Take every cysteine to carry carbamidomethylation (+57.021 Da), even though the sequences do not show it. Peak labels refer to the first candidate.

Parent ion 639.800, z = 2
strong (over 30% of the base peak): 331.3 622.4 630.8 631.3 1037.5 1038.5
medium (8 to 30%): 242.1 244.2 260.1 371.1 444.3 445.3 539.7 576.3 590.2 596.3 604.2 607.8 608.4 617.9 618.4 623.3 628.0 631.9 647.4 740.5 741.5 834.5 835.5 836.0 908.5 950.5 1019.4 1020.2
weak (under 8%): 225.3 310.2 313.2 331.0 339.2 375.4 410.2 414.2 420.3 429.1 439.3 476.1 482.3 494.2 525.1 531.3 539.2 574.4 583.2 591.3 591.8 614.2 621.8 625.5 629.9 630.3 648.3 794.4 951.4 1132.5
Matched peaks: [(260.1, "y2 +LK"), (375.4, "y3 +D"), (476.1, "y4 +T"), (590.2, "y6 +GG"), (647.4, "y7 +G"), (794.4, "y8 +M(ox)"), (908.5, "y9 +N"), (1037.5, "y10 +E"), (242.1, "b2 +LQ"), (371.1, "b3 +E"), (1019.4, "b10"), (1132.5, "b11 +L"), (630.3, "y7-NH3"), (225.3, "b2-NH3"), (614.2, "b5-H2O"), (604.2, "a5"), (630.8, "precursor-H2O++"), (1020.2, "b10 isotope"), (1038.5, "y10 isotope")]
Match: LQENM(ox)GGGTDLK 99%
Mods: oxidation on M5
Monoisotopic mass: 1277.5922 Da
Share of listed intensity explained: 36%
Cleavages seen: 9 of 11
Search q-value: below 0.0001
Source protein: L-type lectin-like domain-containing protein (AB1Y20_006791, A0AB34J1P1)
Species: Prymnesium parvum
Order not fixed by the main ion series: L1-Q2

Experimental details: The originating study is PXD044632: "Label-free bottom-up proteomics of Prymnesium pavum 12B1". The sample comes from Prymnesium parvum. Proteolytic enzyme: trypsin. The peptide ions were fragmented by CID; the mass spectrometer was Orbitrap Fusion. MS2 resolution: low (0.5 m/z tolerance).